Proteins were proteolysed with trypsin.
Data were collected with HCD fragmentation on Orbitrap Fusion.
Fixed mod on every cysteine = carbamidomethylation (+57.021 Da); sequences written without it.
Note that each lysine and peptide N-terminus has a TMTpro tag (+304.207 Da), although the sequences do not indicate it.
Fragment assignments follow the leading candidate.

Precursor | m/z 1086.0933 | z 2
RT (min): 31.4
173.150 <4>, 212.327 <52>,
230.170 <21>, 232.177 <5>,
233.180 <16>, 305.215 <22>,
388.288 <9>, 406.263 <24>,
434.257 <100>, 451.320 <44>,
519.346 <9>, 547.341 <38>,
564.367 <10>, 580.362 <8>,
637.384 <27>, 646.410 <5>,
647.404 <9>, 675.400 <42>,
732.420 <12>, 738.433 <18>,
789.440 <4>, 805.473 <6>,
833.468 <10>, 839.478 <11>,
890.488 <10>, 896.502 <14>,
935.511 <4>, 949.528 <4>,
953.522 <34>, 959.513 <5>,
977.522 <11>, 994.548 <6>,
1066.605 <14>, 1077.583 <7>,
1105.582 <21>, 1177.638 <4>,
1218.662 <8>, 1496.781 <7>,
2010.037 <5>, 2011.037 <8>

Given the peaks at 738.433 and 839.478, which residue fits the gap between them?
Delta = 101.045; match: threonine (T) (residue mass 101.048).

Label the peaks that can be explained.
451.320 y1 +K, 580.362 y2 +E, 637.384 y3 +G, 738.433 y4 +T, 839.478 y5 +T, 896.502 y6 +G, 953.522 y7 +G, 1066.605 y8 +L, 1496.781 y13, 434.257 b1 +E, 547.341 b2 +L, 675.400 b3 +Q, 732.420 b4 +G, 833.468 b5 +T, 890.488 b6 +G, 977.522 b7 +S, 1105.582 b8 +Q, 1218.662 b9 +L, 935.511 y7-H2O, 1177.638 y9-NH3, 959.513 b7-H2O, 406.263 a1, 519.346 a2, 647.404 a3, 805.473 a5, 949.528 a7, 1077.583 parent-NH3++, 305.215 tag ion

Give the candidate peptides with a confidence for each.
ELQGTGSQLGGTTGEK, high, 99%

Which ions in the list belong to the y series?
y1, y2, y3, y4, y5, y6, y7, y8 and y13.

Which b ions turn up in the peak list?
b1, b2, b3, b4, b5, b6, b7, b8 and b9.